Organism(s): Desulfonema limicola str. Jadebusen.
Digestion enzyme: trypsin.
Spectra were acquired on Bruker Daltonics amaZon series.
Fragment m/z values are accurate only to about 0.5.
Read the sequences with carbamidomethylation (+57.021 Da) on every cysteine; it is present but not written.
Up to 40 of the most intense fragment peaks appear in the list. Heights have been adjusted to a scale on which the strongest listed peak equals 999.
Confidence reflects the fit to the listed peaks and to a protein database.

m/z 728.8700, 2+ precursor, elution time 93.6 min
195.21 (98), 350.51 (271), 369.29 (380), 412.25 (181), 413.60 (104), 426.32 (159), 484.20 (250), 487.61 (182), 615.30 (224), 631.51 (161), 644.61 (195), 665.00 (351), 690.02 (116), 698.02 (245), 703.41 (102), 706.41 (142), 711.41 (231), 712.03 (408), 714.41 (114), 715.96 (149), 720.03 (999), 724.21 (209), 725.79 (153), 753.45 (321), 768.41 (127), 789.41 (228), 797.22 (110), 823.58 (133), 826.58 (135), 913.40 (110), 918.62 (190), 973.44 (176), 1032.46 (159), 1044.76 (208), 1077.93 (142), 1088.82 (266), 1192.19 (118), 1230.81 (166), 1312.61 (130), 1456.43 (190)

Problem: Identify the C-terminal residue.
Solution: Arginine, written R.

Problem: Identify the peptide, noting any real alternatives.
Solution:
1. AGHFAFTGELGPPR, probability 0.99

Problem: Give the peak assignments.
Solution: y(3) = 369.29 | y(4) = 426.32 | y(8) = 826.58 | y(9) = 973.44 | y(9)++ = 487.61 | y(10) = 1044.76 | y(12)++ = 665.00 | b(5) = 484.20 | b(6) = 631.51 | b(8) = 789.41 | b(9) = 918.62 | b(11) = 1088.82 | b(7)-H2O = 714.41 | p-H2O++ = 720.03

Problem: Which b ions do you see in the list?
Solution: b5, b6, b8, b9 and b11.

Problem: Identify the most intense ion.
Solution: m/z 720.03 = p-H2O++; the whole peptide after loss of water.

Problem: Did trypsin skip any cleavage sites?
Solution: None.

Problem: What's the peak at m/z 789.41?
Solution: The peak at m/z 789.41 comes from b(8), that is, the first 8 residues (AGHFAFTG), charge 1+.